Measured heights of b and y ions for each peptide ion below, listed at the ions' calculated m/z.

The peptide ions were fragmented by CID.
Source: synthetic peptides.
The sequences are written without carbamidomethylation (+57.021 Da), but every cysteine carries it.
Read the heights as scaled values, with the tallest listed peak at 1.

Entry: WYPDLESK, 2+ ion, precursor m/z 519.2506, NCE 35
234.145 <0.01> y2 | 344.679 <0.02> y6²⁺ | 350.150 <0.36> b2 | 688.351 <1.00> y6 | 804.356 <0.01> b6 |
851.415 <0.02> y7

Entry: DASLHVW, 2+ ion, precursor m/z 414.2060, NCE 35
187.071 <0.32> b2 | 205.097 <0.09> y1 | 274.103 <0.10> b3 | 304.166 <0.05> y2 | 312.161 <0.07> b6²⁺ |
321.174 <0.04> y5²⁺ | 356.692 <0.03> y6²⁺ | 387.187 <0.02> b4 | 441.224 <0.08> y3 | 524.246 <0.04> b5 |
554.309 <0.23> y4 | 623.315 <0.15> b6 | 641.341 <1.00> y5

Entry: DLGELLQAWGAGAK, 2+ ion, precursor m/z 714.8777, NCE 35
218.150 <0.01> y2 | 229.118 <0.05> b2 | 275.171 <0.12> y3 | 286.140 <0.03> b3 | 346.208 <0.08> y4 |
403.230 <0.50> y5 | 415.182 <0.19> b4 | 507.790 <0.02> y10²⁺ | 528.266 <0.33> b5 | 572.311 <0.02> y11²⁺ |
589.309 <0.61> y6 | 600.822 <0.27> y12²⁺ | 641.350 <0.64> b6 | 657.364 <0.03> y13²⁺ | 660.346 <0.61> y7 |
769.409 <0.28> b7 | 788.405 <1.00> y8 | 840.446 <0.46> b8 | 901.489 <0.76> y9 | 1014.573 <0.47> y10 |
1026.526 <0.44> b9 | 1083.547 <0.09> b10 | 1143.616 <0.03> y11 | 1154.584 <0.20> b11 | 1200.637 <0.10> y12 |
1211.605 <0.06> b12 | 1282.643 <0.12> b13

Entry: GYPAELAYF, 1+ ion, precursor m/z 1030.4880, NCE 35
518.225 <0.02> b5 | 631.309 <0.13> b6 | 642.313 <0.01> y5 | 702.346 <0.46> b7 | 810.403 <0.35> y7 |
865.409 <1.00> b8

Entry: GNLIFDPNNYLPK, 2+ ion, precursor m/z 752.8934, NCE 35
244.166 <0.11> y2 | 285.156 <0.17> b3 | 357.250 <0.08> y3 | 398.240 <0.18> b4 | 520.313 <0.03> y4 |
545.308 <0.10> b5 | 554.277 <0.01> y9²⁺ | 610.819 <0.08> y10²⁺ | 634.356 <0.01> y5 | 660.335 <0.14> b6 |
667.361 <0.10> y11²⁺ | 724.383 <0.04> y12²⁺ | 845.452 <0.51> y7 | 960.479 <0.54> y8 | 985.474 <0.02> b9 |
1107.547 <1.00> y9 | 1148.537 <0.09> b10 | 1220.631 <0.14> y10 | 1261.621 <0.29> b11

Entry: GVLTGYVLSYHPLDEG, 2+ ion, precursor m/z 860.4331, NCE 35
320.109 <0.02> y3 | 371.229 <0.03> b4 | 428.250 <0.02> b5 | 530.246 <0.17> y5 | 565.280 <0.01> y10²⁺ |
591.314 <0.08> b6 | 644.340 <0.02> b12²⁺ | 646.812 <0.02> y11²⁺ | 667.305 <0.22> y6 | 675.322 <0.03> y12²⁺ |
690.382 <0.22> b7 | 700.882 <0.03> b13²⁺ | 725.846 <0.12> y13²⁺ | 758.396 <0.09> b14²⁺ | 782.388 <0.19> y14²⁺ |
803.466 <0.62> b8 | 822.917 <0.41> b15²⁺ | 830.368 <0.33> y7 | 890.498 <0.12> b9 | 917.400 <1.00> y8 |
1030.484 <0.39> y9 | 1053.562 <0.09> b10 | 1129.552 <0.22> y10 | 1190.620 <0.17> b11 | 1292.616 <0.04> y11 |
1349.637 <0.11> y12 | 1400.757 <0.03> b13 | 1450.685 <0.03> y13 | 1515.784 <0.01> b14